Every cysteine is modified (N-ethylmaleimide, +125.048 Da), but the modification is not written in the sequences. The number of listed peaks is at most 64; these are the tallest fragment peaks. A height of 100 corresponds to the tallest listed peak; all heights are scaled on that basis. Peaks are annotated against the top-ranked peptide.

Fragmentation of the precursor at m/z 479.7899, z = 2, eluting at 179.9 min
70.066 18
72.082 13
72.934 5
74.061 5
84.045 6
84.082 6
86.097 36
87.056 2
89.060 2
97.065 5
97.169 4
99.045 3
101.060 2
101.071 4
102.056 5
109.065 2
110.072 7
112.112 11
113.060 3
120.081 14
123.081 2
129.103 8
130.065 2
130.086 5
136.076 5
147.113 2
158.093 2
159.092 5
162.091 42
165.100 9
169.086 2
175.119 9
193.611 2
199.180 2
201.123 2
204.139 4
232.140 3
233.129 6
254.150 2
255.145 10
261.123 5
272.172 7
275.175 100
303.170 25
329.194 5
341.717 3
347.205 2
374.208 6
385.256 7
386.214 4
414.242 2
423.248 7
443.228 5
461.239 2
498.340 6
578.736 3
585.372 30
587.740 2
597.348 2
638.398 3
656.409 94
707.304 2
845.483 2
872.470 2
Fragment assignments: no assignments
Putative peptide: unidentified
Neutral mass: 957.565 Da

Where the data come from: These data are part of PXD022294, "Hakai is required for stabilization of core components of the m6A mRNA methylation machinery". The sample under study is from Drosophila melanogaster. Sample conditions: strain: S2R+; material: cells; genotype: control knockdown (lacZ dsRNA). Digestion: trypsin. Run on Q Exactive Plus, fragmented with HCD.